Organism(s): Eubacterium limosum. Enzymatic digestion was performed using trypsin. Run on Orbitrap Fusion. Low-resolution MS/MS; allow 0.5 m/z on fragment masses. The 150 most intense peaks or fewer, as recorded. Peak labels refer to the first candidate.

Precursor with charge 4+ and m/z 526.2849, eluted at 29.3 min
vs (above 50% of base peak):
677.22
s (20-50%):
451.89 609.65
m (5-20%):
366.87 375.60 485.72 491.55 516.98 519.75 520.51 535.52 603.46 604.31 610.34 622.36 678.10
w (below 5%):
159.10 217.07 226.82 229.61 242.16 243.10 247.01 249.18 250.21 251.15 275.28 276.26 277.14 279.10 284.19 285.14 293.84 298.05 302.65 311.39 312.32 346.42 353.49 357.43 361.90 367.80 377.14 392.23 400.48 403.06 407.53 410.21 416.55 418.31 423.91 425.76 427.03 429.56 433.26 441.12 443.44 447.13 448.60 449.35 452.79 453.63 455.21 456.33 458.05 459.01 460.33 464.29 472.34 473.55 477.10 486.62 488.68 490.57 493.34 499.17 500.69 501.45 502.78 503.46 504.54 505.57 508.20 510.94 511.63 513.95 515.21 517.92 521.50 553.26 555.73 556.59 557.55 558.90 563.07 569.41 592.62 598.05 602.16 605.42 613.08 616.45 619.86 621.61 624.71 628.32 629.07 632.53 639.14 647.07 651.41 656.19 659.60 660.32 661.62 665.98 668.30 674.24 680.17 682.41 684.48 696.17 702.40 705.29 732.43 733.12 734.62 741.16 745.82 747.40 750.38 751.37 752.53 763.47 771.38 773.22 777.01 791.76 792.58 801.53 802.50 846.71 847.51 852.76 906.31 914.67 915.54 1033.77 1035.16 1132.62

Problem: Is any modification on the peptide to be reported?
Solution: Negative.

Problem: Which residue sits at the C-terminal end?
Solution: K (lysine).

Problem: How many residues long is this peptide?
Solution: Residue count: 17.

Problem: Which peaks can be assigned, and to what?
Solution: 249.18 -> a2 | 275.28 -> y2 | 277.14 -> b2 | 366.87 -> b6-H2O^2 | 451.89 -> y11^3 | 501.45 -> y4 | 535.52 -> y9^2 | 604.31 -> b5-H2O | 605.42 -> b5-H2O iso1 | 609.65 -> y15^3 | 622.36 -> b5 | 677.22 -> y11^2 | 741.16 -> y12^2 | 750.38 -> b6 | 751.37 -> b6 iso1 | 791.76 -> y13^2 | 801.53 -> b13^2 | 914.67 -> b15^2

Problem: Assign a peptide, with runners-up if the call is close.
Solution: YIDETQPWVLIKDPEKK (prob. 99%)

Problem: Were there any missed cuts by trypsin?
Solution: Yes: after K12 and K16 (2 in all).